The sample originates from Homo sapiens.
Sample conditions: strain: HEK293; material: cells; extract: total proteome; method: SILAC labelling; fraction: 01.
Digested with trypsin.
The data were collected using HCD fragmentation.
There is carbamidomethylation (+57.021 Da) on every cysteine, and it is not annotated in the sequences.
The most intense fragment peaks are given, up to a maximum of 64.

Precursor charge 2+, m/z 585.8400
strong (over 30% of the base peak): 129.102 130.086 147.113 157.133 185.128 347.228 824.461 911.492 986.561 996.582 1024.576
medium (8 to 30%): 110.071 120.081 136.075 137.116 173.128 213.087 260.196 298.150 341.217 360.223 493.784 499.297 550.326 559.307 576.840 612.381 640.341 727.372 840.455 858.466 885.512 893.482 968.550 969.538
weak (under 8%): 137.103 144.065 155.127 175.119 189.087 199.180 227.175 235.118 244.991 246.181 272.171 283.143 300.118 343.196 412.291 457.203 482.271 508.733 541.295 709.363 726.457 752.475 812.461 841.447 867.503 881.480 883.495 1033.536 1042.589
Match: AITGRIPDSLK (confidence 0.90)
PTMs: none | Chemical formula: C51H91N15O16 | Calculated mass: 1169.6768 Da | Precursor error: -9.7 ppm | Share of listed intensity explained: 74% | Cleavages seen: 9 of 10 | From protein: C-terminal-binding protein 1 (CTBP1, Q13363) | Taxon: Homo sapiens | Precursor neutral mass: 1169.665 Da | Residues the ladder does not order: P7-D8
Assigned peaks:
| m/z | ion |
|---|---|
| 129.102 | y1-H2O |
| 130.086 | y1-NH3 |
| 147.113 | y1 |
| 157.133 | a2 |
| 185.128 | b2 |
| 213.087 | int. PD |
| 260.196 | y2 |
| 300.118 | int. PDS |
| 343.196 | b4 |
| 347.228 | y3 |
| 482.271 | b5-NH3 |
| 493.784 | y9^2+ |
| 499.297 | b5 |
| 541.295 | y5-H2O |
| 550.326 | y10^2+ |
| 559.307 | y5 |
| 576.840 | p-H2O^2+ |
| 612.381 | b6 |
| 824.461 | b8 |
| 867.503 | y8-H2O |
| 883.495 | a9 |
| 885.512 | y8 |
| 893.482 | b9-H2O |
| 911.492 | b9 |
| 968.550 | y9-H2O |
| 969.538 | y9-NH3 |
| 986.561 | y9 |
| 996.582 | a10 |
| 1024.576 | b10 |